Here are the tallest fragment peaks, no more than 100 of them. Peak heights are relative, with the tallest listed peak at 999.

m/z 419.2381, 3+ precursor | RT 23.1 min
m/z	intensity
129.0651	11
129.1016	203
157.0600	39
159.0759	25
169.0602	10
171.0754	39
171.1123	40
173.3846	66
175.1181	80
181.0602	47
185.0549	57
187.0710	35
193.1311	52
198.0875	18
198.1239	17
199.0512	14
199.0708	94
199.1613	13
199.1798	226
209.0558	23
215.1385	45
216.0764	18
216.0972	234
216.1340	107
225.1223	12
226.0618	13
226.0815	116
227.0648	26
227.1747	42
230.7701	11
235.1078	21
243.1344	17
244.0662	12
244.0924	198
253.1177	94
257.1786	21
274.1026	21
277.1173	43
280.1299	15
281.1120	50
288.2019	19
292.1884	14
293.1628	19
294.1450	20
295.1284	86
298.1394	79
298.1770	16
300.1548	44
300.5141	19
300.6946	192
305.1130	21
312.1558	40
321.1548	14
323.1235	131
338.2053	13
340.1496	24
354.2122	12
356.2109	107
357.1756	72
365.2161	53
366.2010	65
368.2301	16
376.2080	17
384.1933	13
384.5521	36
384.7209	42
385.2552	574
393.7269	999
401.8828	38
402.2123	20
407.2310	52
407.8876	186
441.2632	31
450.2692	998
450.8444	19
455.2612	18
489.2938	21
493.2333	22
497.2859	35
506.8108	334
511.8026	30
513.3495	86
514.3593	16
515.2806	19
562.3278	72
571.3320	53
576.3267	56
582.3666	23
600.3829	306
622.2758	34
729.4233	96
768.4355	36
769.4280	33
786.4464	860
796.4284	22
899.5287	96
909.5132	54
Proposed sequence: NELIGESKPLR, 0.99
Modified residues: none
Monoisotopic mass: 1254.6932 Da
Cleavages seen: 10 of 10
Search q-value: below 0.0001
Marked peaks:
- 175.1181: y1 +R
- 288.2019: y2 +L
- 385.2552: y3 +P
- 193.1311: y3(2+)
- 513.3495: y4 +K
- 257.1786: y4(2+)
- 600.3829: y5 +S
- 300.6946: y5(2+)
- 729.4233: y6 +E
- 365.2161: y6(2+)
- 786.4464: y7 +G
- 393.7269: y7(2+)
- 899.5287: y8 +I
- 450.2692: y8(2+)
- 300.5141: y8(3+)
- 506.8108: y9(2+) +L
- 571.3320: y10(2+) +E
- 244.0924: b2 +NE
- 357.1756: b3 +L
- 368.2301: y3-NH3
- 582.3666: y5-H2O
- 356.2109: y6-H2O(2+)
- 768.4355: y7-H2O
- 384.7209: y7-H2O(2+)
- 441.2632: y8-H2O(2+)
- 562.3278: y10-H2O(2+)
- 226.0815: b2-H2O
- 227.0648: b2-NH3
- 340.1496: b3-NH3
- 216.0972: a2
- 159.0759: int. GE-CO
- 169.0602: int. GE-H2O
- 171.1123: int. IG
- 187.0710: int. GE
- 198.1239: int. SK-H2O
- 199.1798: int. LI-CO
- 215.1385: int. EL-CO
- 216.1340: int. SK
- 225.1223: int. EL-H2O
- 227.1747: int. LI
- 243.1344: int. EL
- 274.1026: int. GES
- 300.1548: int. IGE

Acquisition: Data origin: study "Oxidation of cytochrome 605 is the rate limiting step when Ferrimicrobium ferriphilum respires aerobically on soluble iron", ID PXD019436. Organism: Ferrimicrobium acidiphilum DSM 19497. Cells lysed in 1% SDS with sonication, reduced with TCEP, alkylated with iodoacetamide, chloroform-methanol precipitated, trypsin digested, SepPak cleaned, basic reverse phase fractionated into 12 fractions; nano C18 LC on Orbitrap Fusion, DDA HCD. Sample conditions: strain: DSM 19497; material: cells. Enzyme: trypsin. The instrument in this experiment was Orbitrap Fusion; ions were fragmented by HCD.